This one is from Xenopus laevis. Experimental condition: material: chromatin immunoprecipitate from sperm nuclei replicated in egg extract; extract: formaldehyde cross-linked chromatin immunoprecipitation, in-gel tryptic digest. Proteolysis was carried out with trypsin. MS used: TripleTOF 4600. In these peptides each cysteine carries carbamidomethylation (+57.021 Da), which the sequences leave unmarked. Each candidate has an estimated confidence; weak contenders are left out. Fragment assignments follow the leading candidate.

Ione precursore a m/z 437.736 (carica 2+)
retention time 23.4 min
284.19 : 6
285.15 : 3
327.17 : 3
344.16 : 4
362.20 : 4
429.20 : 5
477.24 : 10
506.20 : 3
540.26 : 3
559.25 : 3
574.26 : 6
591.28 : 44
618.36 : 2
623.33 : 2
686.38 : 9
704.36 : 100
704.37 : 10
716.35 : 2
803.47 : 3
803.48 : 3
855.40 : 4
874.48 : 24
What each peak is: 362.20: y3 +NTK; 477.24: y4 +D; 591.28: y5 +N; 704.36: y6 +L; 284.19: b3 +AVL; 574.26: y5-NH3
Top candidate: AVLNDNTK
Chance of being right: 0.99
Calculated monoisotopic mass: 873.4556 Da; Matched intensity: 68%; Bonds covered: 4 of 7; Protein match: Vitellogenin-A1 (LOC108714181, A0A1L8GLM1); Species: Xenopus laevis; Precursor neutral mass: 873.457 Da; Order taken from the database: A1-V2, N6-K8